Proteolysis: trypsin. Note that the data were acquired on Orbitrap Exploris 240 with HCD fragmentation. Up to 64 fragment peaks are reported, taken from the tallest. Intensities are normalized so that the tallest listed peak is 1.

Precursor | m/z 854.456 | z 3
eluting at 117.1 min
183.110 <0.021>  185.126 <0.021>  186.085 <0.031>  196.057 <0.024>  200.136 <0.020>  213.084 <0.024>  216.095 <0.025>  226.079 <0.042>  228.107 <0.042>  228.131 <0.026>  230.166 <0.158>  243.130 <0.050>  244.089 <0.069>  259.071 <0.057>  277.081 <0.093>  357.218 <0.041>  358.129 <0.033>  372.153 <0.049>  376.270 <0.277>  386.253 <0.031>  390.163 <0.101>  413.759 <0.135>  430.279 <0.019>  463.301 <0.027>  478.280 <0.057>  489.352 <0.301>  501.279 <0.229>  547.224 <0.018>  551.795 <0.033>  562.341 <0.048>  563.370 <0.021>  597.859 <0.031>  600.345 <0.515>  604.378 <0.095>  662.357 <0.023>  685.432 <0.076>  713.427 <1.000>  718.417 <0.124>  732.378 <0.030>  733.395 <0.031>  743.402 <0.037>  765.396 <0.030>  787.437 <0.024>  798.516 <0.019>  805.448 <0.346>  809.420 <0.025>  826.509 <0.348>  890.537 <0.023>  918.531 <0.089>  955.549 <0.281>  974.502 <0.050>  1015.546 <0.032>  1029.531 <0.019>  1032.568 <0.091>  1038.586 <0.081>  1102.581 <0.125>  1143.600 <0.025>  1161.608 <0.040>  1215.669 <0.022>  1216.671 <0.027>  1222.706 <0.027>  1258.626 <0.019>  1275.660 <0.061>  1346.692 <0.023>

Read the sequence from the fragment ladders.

The precursor is at m/z 854.456, its charge is 3+, and its neutral mass is 2560.346 Da.

y ladder, read from the C-terminal end, beginning with water plus a proton (19.018):
y1 376.270: +357.252 = K(+229.16)
y2 489.352: +113.082 = L/I
y3 604.378: +115.026 = D
y4 718.417: +114.039 = N
y5 805.448: +87.031 = S
y6 918.531: +113.083 = L/I
y7 1032.568: +114.037 = N
y8 1161.608: +129.040 = E
y9 1275.660: +114.052 = N
y10 1346.692: +71.032 = A
MH+ exceeds the last y ion by 1214.66, corresponding to residues left unassigned

With a proton (1.007) as the starting point, the b ladder from the N-terminus reads:
b(n) 386.253: +385.246 = a gap (could be R, or G + V, after taking off the terminal +229.16, in either order)
b(n) 501.279: +115.026 = D
b(n) 600.345: +99.066 = V
b(n) 713.427: +113.082 = L/I
b(n) 826.509: +113.082 = L/I
b(n) 955.549: +129.040 = E
b(n) 1102.581: +147.032 = M(+15.99)
b(n) 1215.669: +113.088 = L/I

What the steps support is <gap 385.246>DVLLEM[Oxidation]LANENLSNDLK[TMT6plex]; they leave the rest open. Read L as L or I.

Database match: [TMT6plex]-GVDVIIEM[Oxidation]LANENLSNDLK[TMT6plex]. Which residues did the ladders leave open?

[TMT6plex]-GV weighs 385.253, for the gap of 385.246.
Its calculated mass is 2560.382 Da, and the precursor gives 2560.346.

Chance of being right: 0.99
Matched peaks:
m/z 185.13: LA internal
m/z 186.09: AN internal
m/z 200.14: NL-CO internal
m/z 216.10: NE-CO internal
m/z 226.08: NE-H2O internal
m/z 228.13: NL internal
m/z 230.17: cleaved tag
m/z 243.13: IE internal
m/z 244.09: NE internal
m/z 259.07: EM[Oxidation]-H2O internal
m/z 277.08: EM[Oxidation] internal
m/z 358.13: NEN internal
m/z 372.15: IEM[Oxidation]-H2O internal
m/z 376.27: y1
m/z 386.25: b2
m/z 390.16: IEM[Oxidation] internal
m/z 489.35: y2
m/z 501.28: b3
m/z 600.35: b4
m/z 604.38: y3
m/z 685.43: a5
m/z 713.43: b5
m/z 718.42: y4
m/z 787.44: y5-H2O
m/z 798.52: a6
m/z 805.45: y5
m/z 826.51: b6
m/z 918.53: y6
m/z 955.55: b7
m/z 1015.55: y7-NH3
m/z 1032.57: y7
m/z 1038.59: b8-CH4SO
m/z 1102.58: b8
m/z 1143.60: y8-H2O
m/z 1161.61: y8
m/z 1215.67: b9
m/z 1216.67: b9 13C
m/z 1222.71: b10-CH4SO
m/z 1258.63: y9-NH3
m/z 1275.66: y9
m/z 1346.69: y10